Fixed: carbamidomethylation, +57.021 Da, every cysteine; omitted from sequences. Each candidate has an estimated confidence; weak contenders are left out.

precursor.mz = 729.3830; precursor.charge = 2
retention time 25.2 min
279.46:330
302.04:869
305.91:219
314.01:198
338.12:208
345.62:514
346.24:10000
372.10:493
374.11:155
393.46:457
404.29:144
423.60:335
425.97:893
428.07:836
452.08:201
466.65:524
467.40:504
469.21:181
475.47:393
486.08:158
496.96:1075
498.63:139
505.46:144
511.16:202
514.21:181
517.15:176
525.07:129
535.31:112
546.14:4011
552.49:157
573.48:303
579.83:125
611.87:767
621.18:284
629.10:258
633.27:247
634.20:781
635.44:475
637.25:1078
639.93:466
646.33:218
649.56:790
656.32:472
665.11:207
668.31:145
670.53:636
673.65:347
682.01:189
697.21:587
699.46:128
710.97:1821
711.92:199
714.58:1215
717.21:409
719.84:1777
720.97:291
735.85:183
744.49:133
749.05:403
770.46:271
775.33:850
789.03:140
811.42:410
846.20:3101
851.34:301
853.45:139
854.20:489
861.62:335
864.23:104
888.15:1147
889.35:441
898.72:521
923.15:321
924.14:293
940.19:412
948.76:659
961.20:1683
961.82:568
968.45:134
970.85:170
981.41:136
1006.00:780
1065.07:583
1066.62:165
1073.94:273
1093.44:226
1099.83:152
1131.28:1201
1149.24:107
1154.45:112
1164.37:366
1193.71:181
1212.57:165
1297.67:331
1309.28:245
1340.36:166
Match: LAAAGIDPDQIM[Oxidation]AR
ID confidence: 0.90
Runners-up: nothing close
Mods: oxidation on M12
Chemical formula: C61H104N18O21S
Monoisotopic mass: 1456.7344 Da
Matched intensity: 17%
Bond coverage: 6 of 13
Measured neutral mass: 1456.751 Da
Peak identities: y7++ at 423.60; b6 at 496.96; y5 at 634.20; y12++ at 637.25; y6 at 749.05; y7 at 846.20; y8 at 961.20; y10 at 1131.28

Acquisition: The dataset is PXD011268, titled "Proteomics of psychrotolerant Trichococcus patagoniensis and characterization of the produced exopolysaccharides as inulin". The biological source of the sample is Trichococcus patagoniensis. The study examines cold adaptation in the psychrotolerant bacterium Trichococcus patagoniensis, which grows best at 30 °C but can grow below 0 °C and produces exopolysaccharide in the cold. Proteomes of cells grown at 0 °C and 30 °C were compared in quadruplicate cultures. Each sample was split into 4 gel slices, and the exopolysaccharide was characterised. The proteins underwent trypsin digestion. Fragment spectra were generated by CID and measured on LTQ Orbitrap. The fragment scans are low resolution (about ±0.5 m/z).